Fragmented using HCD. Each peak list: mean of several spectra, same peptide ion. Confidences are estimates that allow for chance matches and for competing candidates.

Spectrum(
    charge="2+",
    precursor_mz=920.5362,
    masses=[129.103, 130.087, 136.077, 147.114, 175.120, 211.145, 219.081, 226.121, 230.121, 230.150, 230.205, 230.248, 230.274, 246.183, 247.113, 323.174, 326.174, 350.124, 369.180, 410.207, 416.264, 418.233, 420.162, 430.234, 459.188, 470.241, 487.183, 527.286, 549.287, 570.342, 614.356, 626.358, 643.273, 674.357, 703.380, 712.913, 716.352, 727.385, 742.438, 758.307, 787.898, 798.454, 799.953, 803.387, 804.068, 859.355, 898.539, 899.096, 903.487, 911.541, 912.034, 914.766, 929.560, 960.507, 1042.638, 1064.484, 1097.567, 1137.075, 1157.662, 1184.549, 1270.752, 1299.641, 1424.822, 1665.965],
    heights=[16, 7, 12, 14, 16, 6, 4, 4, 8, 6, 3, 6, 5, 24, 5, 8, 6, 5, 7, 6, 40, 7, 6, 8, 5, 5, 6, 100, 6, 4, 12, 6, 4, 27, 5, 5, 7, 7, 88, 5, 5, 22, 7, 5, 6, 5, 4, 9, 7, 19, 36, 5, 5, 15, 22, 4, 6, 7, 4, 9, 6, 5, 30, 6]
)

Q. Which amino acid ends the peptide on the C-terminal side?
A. Residue: arginine (R).

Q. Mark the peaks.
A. {"175.120": "y1", "416.264": "y4", "570.342": "b5", "703.380": "y7", "712.913": "b13++", "742.438": "y14++", "798.454": "b7", "799.953": "y15++", "911.541": "b8", "912.034": "prec-NH3++", "1042.638": "y10", "1157.662": "y11", "1270.752": "y12", "1424.822": "b13", "1665.965": "b16"}

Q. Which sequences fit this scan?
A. LKDGRLDILIATDVAAR
ID confidence: 99%
Runners-up: -

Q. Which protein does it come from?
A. ATP-dependent RNA helicase DeaD (deaD, P0A9P6), residues 291 to 307.